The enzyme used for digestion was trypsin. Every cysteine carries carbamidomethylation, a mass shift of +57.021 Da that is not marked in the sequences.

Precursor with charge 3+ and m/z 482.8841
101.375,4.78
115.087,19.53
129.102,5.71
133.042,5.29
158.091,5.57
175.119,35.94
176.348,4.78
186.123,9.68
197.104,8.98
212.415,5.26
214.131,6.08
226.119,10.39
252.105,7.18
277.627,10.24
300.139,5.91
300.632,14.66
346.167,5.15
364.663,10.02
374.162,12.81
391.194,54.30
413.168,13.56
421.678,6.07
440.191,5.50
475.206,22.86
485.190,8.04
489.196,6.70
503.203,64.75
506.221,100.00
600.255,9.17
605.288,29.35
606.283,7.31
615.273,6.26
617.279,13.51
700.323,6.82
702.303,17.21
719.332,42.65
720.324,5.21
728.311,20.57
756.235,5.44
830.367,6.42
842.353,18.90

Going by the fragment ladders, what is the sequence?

The precursor ion (m/z 482.8841, charge 3+) has a neutral mass of 1445.630 Da.

y series (read from the C-terminus; start 19.018, water plus a proton):
y1 175.119: +156.101 = R
y3 391.194: +216.075 = a gap (could be D + T, or E + S, in either order)
y4 506.221: +115.027 = D
y5 605.288: +99.067 = V
y6 719.332: +114.044 = N
The last y ion falls 727.31 short of MH+, which corresponds to residues not identified by this step

Start at 1.007 (a proton) and follow the b series from the N-terminus:
b2 214.131: +213.124 = a gap (could be G + R, or N + V, in either order)
b3 374.162: +160.031 = C(+57.02)
b4 503.203: +129.041 = E
b5 600.255: +97.052 = P
b6 728.311: +128.056 = Q
b7 842.353: +114.042 = N

These steps get as far as [213.124 Da]CEPQNVD[216.075 Da]R, leaving the gaps open.

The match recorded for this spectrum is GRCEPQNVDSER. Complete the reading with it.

213.124: GR, 213.123 by calculation
216.075: SE, 216.075 by calculation
The peptide's calculated mass is 1445.632 Da.

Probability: 99%
Peak labels: 175.119 is y1, 391.194 is y3, 506.221 is y4, 605.288 is y5, 719.332 is y6, 214.131 is b2, 374.162 is b3, 503.203 is b4, 252.105 is b4++, 600.255 is b5, 300.632 is b5++, 728.311 is b6, 364.663 is b6++, 842.353 is b7, 421.678 is b7++, 158.091 is y1-NH3, 489.196 is y4-NH3, 702.303 is y6-NH3, 830.367 is y7-NH3, 197.104 is b2-NH3, 485.190 is b4-H2O, 413.168 is b7-NH3++, 346.167 is a3, 475.206 is a4, 700.323 is a6, 226.119 is PQ internal, 133.042 is immonium C(cam)